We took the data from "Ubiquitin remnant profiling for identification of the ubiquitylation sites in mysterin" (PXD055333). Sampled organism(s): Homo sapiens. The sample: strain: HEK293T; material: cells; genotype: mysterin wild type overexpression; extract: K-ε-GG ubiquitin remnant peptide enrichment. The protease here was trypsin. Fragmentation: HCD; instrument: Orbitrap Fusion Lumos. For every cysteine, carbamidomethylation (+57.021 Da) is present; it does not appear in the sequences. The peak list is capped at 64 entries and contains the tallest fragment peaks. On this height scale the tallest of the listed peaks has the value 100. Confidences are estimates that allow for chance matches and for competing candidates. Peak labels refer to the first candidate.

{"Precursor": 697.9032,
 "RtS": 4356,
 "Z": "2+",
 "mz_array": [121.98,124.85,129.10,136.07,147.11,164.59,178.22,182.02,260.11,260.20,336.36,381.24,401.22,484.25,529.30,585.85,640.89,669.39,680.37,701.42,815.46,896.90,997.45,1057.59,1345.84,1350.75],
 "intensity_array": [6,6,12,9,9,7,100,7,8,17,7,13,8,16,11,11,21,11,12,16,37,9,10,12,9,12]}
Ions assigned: y1-H2O = 129.10, y1 = 147.11, y2 = 260.20, y8²⁺ = 529.30, y9²⁺ = 585.85, y6 = 701.42, y7 = 815.46, y8 = 1057.59
Rank 1: (pyro)-QLLK(gg)NAQLELK (confident)
Mods: cyclisation to pyroglutamate on the N-terminus and a diglycine remnant of ubiquitin on K4 | Error: -0.8 ppm | Matched intensity: 31% | Bond coverage: 6 of 10 | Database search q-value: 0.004